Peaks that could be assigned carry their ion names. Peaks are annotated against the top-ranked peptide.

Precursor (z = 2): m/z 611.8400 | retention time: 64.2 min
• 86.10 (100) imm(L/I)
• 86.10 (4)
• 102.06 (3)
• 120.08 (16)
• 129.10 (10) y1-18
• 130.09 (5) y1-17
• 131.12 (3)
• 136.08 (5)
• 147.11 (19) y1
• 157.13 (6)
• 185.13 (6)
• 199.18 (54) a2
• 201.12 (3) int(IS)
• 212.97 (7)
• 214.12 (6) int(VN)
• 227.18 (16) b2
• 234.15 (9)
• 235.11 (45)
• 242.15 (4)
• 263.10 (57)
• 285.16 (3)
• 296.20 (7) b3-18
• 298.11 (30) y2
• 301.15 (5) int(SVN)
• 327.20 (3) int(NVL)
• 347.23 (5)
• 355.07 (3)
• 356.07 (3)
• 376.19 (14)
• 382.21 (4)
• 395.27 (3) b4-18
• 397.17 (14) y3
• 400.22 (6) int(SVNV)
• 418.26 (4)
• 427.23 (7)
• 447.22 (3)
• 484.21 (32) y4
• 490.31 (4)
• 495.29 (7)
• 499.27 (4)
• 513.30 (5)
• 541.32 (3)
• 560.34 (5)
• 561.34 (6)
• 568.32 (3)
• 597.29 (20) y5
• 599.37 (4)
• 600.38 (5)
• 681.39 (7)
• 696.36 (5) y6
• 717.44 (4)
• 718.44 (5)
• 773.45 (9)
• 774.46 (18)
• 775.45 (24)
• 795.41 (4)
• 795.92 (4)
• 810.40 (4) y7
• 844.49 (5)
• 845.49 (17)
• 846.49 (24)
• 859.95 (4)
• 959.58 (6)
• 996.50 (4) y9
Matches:
  LISVNVLSVC(triox)K | 90%
Mods: trioxidation on C10
Chemical formula: C52H95N13O18S
Error: +1.3 ppm
Matched intensity: 47%
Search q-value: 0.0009
Protein match: Very-long-chain 3-oxoacyl-CoA reductase (HSD17B12, F6RBM0)
Location: 215-225
Organism: Bos taurus
Observed mass: 1221.665 Da

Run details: The sample was prepared from Bos taurus. Experimental condition: strain: German Holstein; material: kidney cortex and medulla; medium: total mixed ration, 15% crude protein. enzyme=trypsin. Measured on Q Exactive HF.